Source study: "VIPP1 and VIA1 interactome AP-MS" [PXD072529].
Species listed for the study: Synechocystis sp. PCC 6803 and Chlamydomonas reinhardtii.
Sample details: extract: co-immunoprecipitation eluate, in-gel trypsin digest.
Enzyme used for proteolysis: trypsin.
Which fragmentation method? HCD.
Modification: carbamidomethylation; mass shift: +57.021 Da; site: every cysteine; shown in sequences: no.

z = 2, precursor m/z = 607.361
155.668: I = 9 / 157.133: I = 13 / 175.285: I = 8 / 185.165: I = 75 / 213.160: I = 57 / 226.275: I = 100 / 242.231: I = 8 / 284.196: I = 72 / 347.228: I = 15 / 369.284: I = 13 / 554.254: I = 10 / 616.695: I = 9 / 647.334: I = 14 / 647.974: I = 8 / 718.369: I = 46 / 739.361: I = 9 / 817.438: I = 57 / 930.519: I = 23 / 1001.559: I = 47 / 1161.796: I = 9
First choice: LVAIVANDATVK
Est. probability: 99%
PTMs: none; Chemical formula: C54H96N14O17; Calculated mass: 1212.7078 Da; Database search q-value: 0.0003; Protein's organism: Chlamydomonas reinhardtii; Neutral mass: 1212.707 Da; Order taken from the database: L1-V2, N7-A9, T10-K12
Ions assigned: a2 185.165, b2 213.160, b3 284.196, y3 347.228, y6 647.334, y7 718.369, y8 817.438, y9 930.519, y10 1001.559